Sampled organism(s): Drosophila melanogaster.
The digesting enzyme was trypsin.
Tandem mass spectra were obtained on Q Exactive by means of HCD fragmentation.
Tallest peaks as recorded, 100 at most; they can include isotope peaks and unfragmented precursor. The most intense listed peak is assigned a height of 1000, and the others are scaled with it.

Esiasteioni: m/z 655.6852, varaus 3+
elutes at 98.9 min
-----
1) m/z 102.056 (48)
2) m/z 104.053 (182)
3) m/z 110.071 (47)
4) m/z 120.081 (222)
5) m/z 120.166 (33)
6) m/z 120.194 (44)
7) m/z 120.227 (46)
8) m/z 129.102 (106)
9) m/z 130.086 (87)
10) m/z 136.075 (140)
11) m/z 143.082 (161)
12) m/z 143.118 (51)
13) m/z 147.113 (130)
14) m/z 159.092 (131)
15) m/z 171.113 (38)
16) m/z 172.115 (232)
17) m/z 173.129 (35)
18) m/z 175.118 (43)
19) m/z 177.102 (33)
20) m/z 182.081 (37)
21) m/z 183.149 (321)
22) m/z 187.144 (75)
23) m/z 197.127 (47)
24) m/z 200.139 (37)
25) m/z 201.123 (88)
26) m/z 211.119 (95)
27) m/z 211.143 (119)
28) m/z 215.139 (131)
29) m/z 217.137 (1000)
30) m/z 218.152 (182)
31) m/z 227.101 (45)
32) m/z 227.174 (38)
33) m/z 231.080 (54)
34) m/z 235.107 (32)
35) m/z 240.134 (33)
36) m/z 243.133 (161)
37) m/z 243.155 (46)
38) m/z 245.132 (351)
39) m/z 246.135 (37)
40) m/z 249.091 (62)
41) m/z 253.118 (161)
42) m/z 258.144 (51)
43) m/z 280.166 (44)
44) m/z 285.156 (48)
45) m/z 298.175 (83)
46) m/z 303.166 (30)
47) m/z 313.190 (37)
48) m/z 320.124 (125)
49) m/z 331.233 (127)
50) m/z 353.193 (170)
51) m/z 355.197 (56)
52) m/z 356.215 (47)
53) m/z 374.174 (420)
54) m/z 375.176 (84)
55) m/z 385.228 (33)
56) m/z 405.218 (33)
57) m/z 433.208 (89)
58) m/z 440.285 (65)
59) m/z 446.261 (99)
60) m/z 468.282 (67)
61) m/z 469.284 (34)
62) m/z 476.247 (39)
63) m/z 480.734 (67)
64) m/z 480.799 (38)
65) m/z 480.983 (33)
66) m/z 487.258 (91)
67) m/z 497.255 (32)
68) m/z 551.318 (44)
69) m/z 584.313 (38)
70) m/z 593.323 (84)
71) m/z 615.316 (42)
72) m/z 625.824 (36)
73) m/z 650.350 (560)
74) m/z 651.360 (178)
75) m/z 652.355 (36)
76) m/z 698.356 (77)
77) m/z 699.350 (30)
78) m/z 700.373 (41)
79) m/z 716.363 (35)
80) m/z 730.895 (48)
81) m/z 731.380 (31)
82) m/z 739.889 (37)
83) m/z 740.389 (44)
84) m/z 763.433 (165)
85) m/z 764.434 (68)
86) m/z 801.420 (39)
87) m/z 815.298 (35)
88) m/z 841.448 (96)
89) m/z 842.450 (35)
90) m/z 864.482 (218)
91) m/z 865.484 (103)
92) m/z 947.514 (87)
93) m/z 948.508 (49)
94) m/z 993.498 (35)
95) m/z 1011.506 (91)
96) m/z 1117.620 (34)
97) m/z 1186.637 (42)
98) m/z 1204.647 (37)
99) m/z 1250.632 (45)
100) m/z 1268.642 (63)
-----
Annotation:
* 147.11 = y1 +K
* 218.15 = y2 +A
* 331.23 = y3 +I
* 446.26 = y4 +D
* 593.32 = y5 +F
* 650.35 = y6 +G
* 763.43 = y7 +I
* 864.48 = y8 +T
* 1011.51 = y9 +M(ox)
* 1268.64 = y12 +SGL
* 739.89 = y14²⁺ +PL
* 245.13 = b2 +MI
* 374.17 = b3 +E
* 487.26 = b4 +L
* 584.31 = b5 +P
* 841.45 = b8 +LSG
* 129.10 = y1-H2O
* 130.09 = y1-NH3
* 200.14 = y2-H2O
* 201.12 = y2-NH3
* 947.51 = y9-CH4SO
* 993.50 = y9-H2O
* 497.26 = y9-H2O²⁺
* 1117.62 = y11-CH4SO
* 1250.63 = y12-H2O
* 625.82 = y12-H2O²⁺
* 730.90 = y14-H2O²⁺
* 731.38 = y14-NH3²⁺
* 217.14 = a2
* 143.12 = internal GL-CO
* 171.11 = internal GL
* 183.15 = internal LP-CO
* 187.14 = internal TI-CO
* 197.13 = internal TI-H2O
* 211.14 = internal LP
* 215.14 = internal TI
* 231.08 = internal M(ox)T-H2O
* 240.13 = internal LSG-H2O
* 243.13 = internal IE
* 249.09 = internal M(ox)T
* 258.14 = internal LSG
* 280.17 = internal PLS-H2O
* 298.18 = internal PLS
* 320.12 = internal GFD
* 355.20 = internal PLSG
* 356.22 = internal IEL
* 433.21 = internal IGFD
* 468.28 = internal PLSGL
* 615.32 = internal PLSGLM(ox)
* 102.06 = immonium E
* 104.05 = immonium M
* 120.08 = immonium F
* 246.14 = b2 M+1
* 375.18 = b3 M+1
* 469.28 = internal PLSGL M+1
* 740.39 = y14²⁺ M+1
* 764.43 = y7 M+1
* 842.45 = b8 M+1
* 865.48 = y8 M+1
Candidate: MIELPLSGLM(ox)TIGFDIAK
Reliability: 99%
Mods: oxidation on M10
Formula: C89H149N19O26S2
Precursor mass error: -1.3 ppm
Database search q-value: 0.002
Protein's organism: Drosophila melanogaster
Neutral mass: 1964.034 Da
Order taken from the database: M1-I2, S7-G8